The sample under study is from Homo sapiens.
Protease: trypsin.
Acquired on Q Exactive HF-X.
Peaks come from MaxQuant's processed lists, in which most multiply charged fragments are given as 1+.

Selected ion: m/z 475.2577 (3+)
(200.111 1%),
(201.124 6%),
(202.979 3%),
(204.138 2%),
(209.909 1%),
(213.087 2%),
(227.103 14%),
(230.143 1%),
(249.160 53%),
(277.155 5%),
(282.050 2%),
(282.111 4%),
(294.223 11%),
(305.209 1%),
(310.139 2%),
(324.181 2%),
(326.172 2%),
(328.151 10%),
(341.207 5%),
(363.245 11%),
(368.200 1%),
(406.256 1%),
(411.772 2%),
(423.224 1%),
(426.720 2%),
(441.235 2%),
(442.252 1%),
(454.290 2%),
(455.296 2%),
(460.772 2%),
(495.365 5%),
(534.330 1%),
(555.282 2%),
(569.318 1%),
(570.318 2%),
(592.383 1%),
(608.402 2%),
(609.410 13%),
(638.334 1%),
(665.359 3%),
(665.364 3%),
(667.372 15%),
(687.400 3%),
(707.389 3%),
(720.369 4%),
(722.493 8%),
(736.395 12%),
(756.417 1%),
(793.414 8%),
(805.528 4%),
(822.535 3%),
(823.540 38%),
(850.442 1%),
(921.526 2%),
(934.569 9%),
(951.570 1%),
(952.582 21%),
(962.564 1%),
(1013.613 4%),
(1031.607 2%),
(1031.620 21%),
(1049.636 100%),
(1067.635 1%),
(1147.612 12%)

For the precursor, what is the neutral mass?
Multiplying (m/z − 1.00728) by 3 gives a neutral mass of 1422.751 Da.

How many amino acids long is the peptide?
Residue count: 11.

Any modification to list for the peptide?
Yes. On the peptide: a SILAC label on K8, phosphorylation on S9 and a heavy SILAC label on R11.

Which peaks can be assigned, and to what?
227.103 = PE internal, 249.160 = a2, 277.155 = b2, 294.223 = y2, 305.209 = y5-98^2, 310.139 = PET-18 internal, 328.151 = PET internal, 363.245 = y3-98, 441.235 = IPET internal, 495.365 = y4-98, 555.282 = PETLN internal, 609.410 = y5-98, 687.400 = PETLNK[+4.0251] internal, 707.389 = y5, 722.493 = y6-98, 823.540 = y7-98, 921.526 = y7, 952.582 = y8-98, 1049.636 = y9-98, 1147.612 = y9

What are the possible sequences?
YIPETLNK[+4.0251]S[+79.9663]IR[+6.0201]
Probability correct: 0.99